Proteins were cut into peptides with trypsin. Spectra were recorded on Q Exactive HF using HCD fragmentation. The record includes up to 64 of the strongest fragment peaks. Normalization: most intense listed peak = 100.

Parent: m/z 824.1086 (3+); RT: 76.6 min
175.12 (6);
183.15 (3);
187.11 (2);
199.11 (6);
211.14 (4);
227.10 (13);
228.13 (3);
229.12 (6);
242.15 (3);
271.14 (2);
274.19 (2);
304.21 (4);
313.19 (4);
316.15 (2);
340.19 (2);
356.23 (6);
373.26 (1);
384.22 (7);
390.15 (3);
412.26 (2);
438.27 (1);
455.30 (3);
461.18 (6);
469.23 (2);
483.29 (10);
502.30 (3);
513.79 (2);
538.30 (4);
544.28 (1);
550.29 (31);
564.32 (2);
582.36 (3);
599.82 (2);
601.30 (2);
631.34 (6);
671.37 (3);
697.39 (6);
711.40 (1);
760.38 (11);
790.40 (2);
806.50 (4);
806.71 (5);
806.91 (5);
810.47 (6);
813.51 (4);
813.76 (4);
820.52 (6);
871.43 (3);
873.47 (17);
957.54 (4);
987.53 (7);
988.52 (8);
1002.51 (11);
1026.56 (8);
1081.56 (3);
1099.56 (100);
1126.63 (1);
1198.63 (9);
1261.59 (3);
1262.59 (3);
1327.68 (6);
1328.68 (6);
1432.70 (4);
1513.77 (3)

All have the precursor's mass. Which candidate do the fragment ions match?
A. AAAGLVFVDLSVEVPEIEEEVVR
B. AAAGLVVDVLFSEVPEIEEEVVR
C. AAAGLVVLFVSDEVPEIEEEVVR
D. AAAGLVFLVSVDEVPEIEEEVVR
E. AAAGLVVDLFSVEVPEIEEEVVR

Candidate E. Ion matches (b and y): 19 for A, 18 for B, 17 for C, 16 for D and 21 for E.

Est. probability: 99%
Peak annotations: y9 at 1099.56 | y9^2 at 550.29 | y7 at 873.47 | int(PE) at 227.10 | y8 at 1002.51 | y6 at 760.38 | b6 at 483.29 | y10 at 1198.63 | b11-H2O at 1026.56 | b5 at 384.22 | int(PE-CO) at 199.11 | y3-NH3 at 356.23 | y5 at 631.34 | b9 at 810.47 | y11 13C at 1328.68 | b8 at 697.39 | y11 at 1327.68 | int(DL) at 229.12 | y1 at 175.12 | int(AAGL) at 313.19 | b10 at 957.54 | a6 at 455.30 | b7 at 582.36 | y13 at 1513.77 | y9-H2O at 1081.56 | y4 at 502.30 | int(AGL) at 242.15 | b4 at 271.14 | int(PEIE) at 469.23 | int(PEI) at 340.19 | y2 at 274.19 | int(SVE) at 316.15 | int(SV) at 187.11 | y10^2 at 599.82 | y3 at 373.26